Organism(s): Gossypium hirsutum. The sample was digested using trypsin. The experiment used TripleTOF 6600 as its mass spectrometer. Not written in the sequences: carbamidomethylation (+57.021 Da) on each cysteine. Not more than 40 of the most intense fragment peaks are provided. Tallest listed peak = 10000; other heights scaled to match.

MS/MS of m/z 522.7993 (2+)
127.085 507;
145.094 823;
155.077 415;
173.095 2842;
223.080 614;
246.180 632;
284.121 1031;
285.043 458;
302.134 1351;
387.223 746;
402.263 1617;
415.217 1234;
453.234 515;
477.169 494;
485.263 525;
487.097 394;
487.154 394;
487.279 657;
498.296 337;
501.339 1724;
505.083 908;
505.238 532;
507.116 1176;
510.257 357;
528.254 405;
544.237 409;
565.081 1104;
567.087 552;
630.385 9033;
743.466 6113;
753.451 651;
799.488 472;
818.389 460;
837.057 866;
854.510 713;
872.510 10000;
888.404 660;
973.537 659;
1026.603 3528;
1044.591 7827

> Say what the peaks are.
y2 = 246.18 | y5 = 501.34 | y6 = 630.39 | y7 = 743.47 | y8 = 872.51 | y9 = 973.54 | y9²⁺ = 487.28 | b2 = 173.10 | b3 = 302.13 | b4 = 415.22 | y8-H2O = 854.51 | b3-H2O = 284.12 | a4 = 387.22 | parent = 1044.59

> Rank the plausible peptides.
1. ATEIEVGVVK (99%)

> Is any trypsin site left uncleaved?
There are none.

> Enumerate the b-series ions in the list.
b2, b3 and b4.

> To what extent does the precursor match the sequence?
Calc. m/z 522.8004, error -2.1 ppm.